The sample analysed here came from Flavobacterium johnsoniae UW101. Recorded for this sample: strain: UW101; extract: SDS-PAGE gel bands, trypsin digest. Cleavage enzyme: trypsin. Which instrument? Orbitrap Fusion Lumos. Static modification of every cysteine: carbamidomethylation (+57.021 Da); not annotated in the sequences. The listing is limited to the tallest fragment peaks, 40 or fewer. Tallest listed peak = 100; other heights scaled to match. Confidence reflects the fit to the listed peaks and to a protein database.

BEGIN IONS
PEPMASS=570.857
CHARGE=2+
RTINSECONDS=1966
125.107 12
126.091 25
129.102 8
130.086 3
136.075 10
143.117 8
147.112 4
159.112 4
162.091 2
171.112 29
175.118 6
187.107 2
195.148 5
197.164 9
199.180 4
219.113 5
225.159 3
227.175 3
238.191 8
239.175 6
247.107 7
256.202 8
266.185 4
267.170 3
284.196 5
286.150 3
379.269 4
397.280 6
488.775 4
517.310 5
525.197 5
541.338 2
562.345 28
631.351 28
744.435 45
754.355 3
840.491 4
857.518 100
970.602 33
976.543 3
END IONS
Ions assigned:
| m/z | ion |
|---|---|
| 175.118 | y1 +R |
| 517.310 | y4 +TIQ |
| 631.351 | y5 +N |
| 744.435 | y6 +I |
| 857.518 | y7 +I |
| 970.602 | y8 +I |
| 171.112 | b1 +(+42.01)-K |
| 284.196 | b2 +I |
| 397.280 | b3 +I |
| 286.150 | y2-NH3 |
| 840.491 | y7-NH3 |
| 266.185 | b2-H2O |
| 267.170 | b2-NH3 |
| 379.269 | b3-H2O |
| 143.117 | a1 |
| 256.202 | a2 |
| 562.345 | precursor-NH3 2+ |
| 199.180 | II-CO internal |
| 227.175 | II internal |
Proposed peptide: (+42.01)-KIIINTIQR
Match confidence: probable, 90%
Close rivals: n/a
Molecular formula: C51H93N15O14
Protein match: Ribonuclease Y (rny, A5FNQ7)
Location: 191-199
Taxon: Flavobacterium johnsoniae